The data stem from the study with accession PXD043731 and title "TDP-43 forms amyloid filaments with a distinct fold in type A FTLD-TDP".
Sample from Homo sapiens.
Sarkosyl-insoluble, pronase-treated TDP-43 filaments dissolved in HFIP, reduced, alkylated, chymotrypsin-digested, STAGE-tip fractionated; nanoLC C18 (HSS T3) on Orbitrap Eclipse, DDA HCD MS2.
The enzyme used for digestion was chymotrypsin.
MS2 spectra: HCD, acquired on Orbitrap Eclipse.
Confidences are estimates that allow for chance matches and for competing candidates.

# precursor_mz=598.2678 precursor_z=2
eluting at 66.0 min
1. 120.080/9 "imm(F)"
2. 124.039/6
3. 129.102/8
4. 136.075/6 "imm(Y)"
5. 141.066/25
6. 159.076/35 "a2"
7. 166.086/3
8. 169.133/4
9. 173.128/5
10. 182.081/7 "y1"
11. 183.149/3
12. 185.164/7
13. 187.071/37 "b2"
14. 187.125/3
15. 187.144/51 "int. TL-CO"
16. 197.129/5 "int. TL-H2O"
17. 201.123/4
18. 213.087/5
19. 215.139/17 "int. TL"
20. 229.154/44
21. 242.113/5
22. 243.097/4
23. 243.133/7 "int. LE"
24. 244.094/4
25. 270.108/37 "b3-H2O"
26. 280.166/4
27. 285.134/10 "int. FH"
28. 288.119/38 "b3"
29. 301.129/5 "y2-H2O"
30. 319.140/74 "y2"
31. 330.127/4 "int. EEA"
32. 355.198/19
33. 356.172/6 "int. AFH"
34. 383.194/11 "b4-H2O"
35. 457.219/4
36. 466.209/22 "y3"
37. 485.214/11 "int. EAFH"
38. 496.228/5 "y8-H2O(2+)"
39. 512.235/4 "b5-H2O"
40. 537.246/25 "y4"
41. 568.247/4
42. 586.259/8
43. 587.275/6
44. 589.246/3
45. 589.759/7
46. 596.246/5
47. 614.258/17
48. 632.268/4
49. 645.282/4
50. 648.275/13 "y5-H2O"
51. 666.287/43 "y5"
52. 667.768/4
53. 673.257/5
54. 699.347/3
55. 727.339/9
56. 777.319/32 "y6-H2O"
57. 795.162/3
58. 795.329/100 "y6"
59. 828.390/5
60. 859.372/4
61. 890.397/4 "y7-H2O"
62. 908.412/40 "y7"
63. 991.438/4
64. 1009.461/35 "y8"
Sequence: GETLEEAFHY
Confidence: confident, 99%
Modifications: none
Monoisotopic mass: 1194.5193 Da
Mass error: +1.4 ppm
Bond coverage: 8 of 9
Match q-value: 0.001
Organism: Homo sapiens
Neutral mass: 1194.521 Da